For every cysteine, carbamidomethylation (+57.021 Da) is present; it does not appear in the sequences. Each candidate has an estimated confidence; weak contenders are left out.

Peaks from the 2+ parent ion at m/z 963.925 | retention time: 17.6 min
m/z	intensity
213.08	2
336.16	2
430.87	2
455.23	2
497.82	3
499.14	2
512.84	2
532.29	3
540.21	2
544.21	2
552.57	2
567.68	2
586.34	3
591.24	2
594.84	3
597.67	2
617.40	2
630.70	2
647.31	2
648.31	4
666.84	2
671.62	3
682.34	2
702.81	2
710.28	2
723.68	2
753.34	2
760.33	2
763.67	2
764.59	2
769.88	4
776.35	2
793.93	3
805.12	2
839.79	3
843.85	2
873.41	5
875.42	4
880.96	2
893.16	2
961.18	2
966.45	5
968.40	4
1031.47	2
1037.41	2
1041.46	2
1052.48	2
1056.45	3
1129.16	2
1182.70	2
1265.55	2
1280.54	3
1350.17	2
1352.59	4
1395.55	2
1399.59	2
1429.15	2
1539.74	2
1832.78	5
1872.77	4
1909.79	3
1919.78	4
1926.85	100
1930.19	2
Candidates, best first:
1. RFIDDEYDYYLGSDR (90%)
Monoisotopic mass: 1925.8432 Da | Bond coverage: 4 of 14 | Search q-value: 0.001 | Neutral mass: 1925.835 Da | Stretches of unproven order: R1-D4, Y7-D8, Y9-R15
Fragment assignments: y7 873.41; y10 1280.54; b4 532.29; b5 647.31; b6 776.35; b8-NH3 1037.41; precursor 1926.85

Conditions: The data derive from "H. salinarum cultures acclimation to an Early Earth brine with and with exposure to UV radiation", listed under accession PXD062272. Sampled organism(s): Halobacterium salinarum NRC-1. Recorded for this sample: strain: NRC-1; material: cell envelope extract; extract: cell envelope proteins, tryptic digest. The proteins had been digested by trypsin. Acquired on maXis.